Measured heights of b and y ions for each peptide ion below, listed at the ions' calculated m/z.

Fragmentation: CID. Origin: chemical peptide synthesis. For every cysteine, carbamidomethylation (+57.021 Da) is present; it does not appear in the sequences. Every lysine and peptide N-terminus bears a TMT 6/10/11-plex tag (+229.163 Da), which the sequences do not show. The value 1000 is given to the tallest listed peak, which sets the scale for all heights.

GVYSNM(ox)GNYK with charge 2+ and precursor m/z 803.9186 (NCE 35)
287.192 [296] = b1; 376.276 [741] = y1; 386.260 [926] = b2; 539.339 [519] = y2; 549.323 [778] = b3; 611.292 [148] = y8 2+;
636.355 [593] = b4; 653.382 [333] = y3; 660.826 [37] = y9 2+; 710.403 [852] = y4; 750.398 [1000] = b5; 857.439 [259] = y5;
897.434 [259] = b6; 954.455 [148] = b7; 971.482 [370] = y6; 1058.514 [629] = y7; 1068.498 [259] = b8; 1221.577 [889] = y8;
1231.562 [407] = b9; 1320.646 [111] = y9

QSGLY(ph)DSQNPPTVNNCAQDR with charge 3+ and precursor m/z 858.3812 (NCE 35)
418.204 [30] = y3; 488.717 [30] = y8 2+; 489.242 [20] = y4; 587.767 [20] = y10 2+; 615.366 [60] = b4; 636.294 [1000] = y11 2+;
649.272 [30] = y5; 693.315 [130] = y12 2+; 757.344 [20] = y13 2+; 763.315 [40] = y6; 800.860 [70] = y14 2+; 877.358 [150] = y7;
973.423 [30] = b6; 976.427 [50] = y8; 979.889 [30] = y16 2+; 1060.455 [30] = b7; 1174.527 [40] = y10; 1188.514 [50] = b8;
1271.580 [60] = y11; 1302.557 [290] = b9; 1385.623 [20] = y12

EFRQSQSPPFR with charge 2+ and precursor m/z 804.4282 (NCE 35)
359.213 [70] = b1; 419.240 [10] = y3; 473.741 [10] = y8 2+; 503.269 [10] = b6 2+; 506.281 [30] = b2; 516.293 [220] = y4;
546.785 [30] = b7 2+; 595.312 [30] = b8 2+; 603.325 [80] = y5; 625.325 [1000] = y10 2+; 643.838 [50] = b9 2+; 662.382 [80] = b3;
717.372 [140] = b10 2+; 731.383 [50] = y6; 818.416 [50] = y7; 877.473 [20] = b5; 946.474 [140] = y8; 1005.531 [60] = b6;
1092.564 [130] = b7; 1189.616 [20] = b8; 1249.644 [40] = y10; 1433.737 [170] = b10

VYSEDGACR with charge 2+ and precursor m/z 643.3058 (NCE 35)
289.621 [10] = y5 2+; 329.239 [140] = b1; 354.142 [110] = y6 2+; 406.187 [10] = y3; 463.208 [1000] = y4; 492.302 [90] = b2;
578.235 [120] = y5; 579.334 [80] = b3; 707.278 [20] = y6; 708.377 [130] = b4; 794.310 [90] = y7; 823.404 [890] = b5;
880.425 [50] = b6; 951.462 [140] = b7; 957.373 [210] = y8; 1111.493 [80] = b8

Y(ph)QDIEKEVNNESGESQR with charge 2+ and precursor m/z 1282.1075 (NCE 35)
390.210 [120] = y3; 453.699 [60] = y8 2+; 519.252 [220] = y4; 560.255 [60] = y10 2+; 576.274 [150] = y5; 601.258 [50] = b2;
624.776 [70] = y11 2+; 663.306 [620] = y6; 716.285 [1000] = b3; 772.394 [70] = b8 2+; 792.348 [230] = y7; 803.405 [270] = y12 2+;
829.369 [520] = b4; 867.926 [380] = y13 2+; 886.437 [90] = b10 2+; 906.391 [510] = y8; 924.468 [650] = y14 2+; 950.958 [430] = b11 2+;
958.412 [440] = b5; 981.982 [430] = y15 2+; 994.474 [60] = b12 2+; 1020.434 [790] = y9; 1022.985 [220] = b13 2+; 1046.011 [230] = y16 2+;
1087.506 [330] = b14 2+; 1119.503 [800] = y10; 1131.022 [520] = b15 2+; 1195.052 [210] = b16 2+; 1248.545 [760] = y11; 1315.670 [90] = b6;
1444.713 [60] = b7; 1543.781 [200] = b8; 1605.803 [600] = y12; 1657.824 [210] = b9; 1734.846 [270] = y13; 1771.867 [220] = b10;
1847.930 [760] = y14; 1900.909 [370] = b11; 1962.957 [160] = y15

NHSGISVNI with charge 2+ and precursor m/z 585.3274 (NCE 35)
246.145 [80] = y2; 313.166 [30] = b4 2+; 345.213 [20] = y3; 369.708 [100] = b5 2+; 413.224 [120] = b6 2+; 432.245 [30] = y4;
462.759 [100] = b7 2+; 481.272 [50] = b2; 519.780 [1000] = b8 2+; 545.329 [10] = y5; 568.304 [110] = b3; 625.326 [30] = b4;
689.383 [10] = y7; 738.410 [180] = b5; 825.442 [30] = b6; 826.442 [20] = y8; 924.510 [110] = b7

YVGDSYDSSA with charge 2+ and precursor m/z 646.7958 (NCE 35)
264.119 [20] = y3; 379.146 [20] = y4; 393.234 [60] = b1; 492.302 [60] = b2; 542.209 [40] = y5; 549.323 [120] = b3;
629.241 [1000] = y6; 664.350 [60] = b4; 751.382 [80] = b5; 801.290 [30] = y8; 900.358 [30] = y9; 914.446 [110] = b6;
1029.473 [100] = b7; 1116.505 [90] = b8